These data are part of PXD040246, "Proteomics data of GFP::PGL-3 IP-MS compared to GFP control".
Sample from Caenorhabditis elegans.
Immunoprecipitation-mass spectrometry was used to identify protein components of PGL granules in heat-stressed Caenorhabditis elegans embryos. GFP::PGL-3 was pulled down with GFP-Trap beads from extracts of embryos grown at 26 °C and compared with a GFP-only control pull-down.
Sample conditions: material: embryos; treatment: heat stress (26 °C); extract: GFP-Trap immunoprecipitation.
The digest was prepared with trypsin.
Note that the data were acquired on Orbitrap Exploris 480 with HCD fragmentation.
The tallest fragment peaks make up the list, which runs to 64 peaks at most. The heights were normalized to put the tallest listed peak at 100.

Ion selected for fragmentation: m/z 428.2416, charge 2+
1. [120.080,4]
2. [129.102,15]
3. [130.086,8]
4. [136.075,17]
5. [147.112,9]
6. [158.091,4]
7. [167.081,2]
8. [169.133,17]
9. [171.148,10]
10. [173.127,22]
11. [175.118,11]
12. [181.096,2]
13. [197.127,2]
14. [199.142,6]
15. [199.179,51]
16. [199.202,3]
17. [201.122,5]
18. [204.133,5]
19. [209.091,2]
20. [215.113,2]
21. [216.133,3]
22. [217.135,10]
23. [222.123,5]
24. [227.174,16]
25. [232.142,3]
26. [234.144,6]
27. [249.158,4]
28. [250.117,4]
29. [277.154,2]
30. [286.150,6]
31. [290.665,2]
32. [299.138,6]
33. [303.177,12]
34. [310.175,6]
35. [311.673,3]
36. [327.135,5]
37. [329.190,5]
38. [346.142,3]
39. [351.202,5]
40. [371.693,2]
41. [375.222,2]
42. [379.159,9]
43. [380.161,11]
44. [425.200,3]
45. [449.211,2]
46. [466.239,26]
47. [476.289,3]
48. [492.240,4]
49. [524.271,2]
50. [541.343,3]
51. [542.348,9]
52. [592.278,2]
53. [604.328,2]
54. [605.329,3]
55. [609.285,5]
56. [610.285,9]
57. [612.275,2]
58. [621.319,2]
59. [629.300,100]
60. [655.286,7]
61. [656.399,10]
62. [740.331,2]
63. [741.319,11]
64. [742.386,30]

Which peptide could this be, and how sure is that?
ILYYAGR
Confidence in the match: high, 99%

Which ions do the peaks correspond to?
175.118 (y1 +R); 232.142 (y2 +G); 303.177 (y3 +A); 466.239 (y4 +Y); 629.300 (y5 +Y); 742.386 (y6 +L); 371.693 (y6++); 227.174 (b2 +IL); 158.091 (y1-NH3); 215.113 (y2-NH3); 286.150 (y3-NH3); 449.211 (y4-NH3); 612.275 (y5-NH3); 199.179 (a2); 249.158 (internal-LY-CO); 277.154 (internal-LY); 299.138 (internal-YY-CO); 327.135 (internal-YY); 136.075 (Y immonium)

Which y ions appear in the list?
y1, y2, y3, y4, y5 and y6.

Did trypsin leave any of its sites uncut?
No missed cleavages.

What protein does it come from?
Elongation factor G, mitochondrial (gfm-1, Q9XV52), residues 64 to 70.

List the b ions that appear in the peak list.
b2.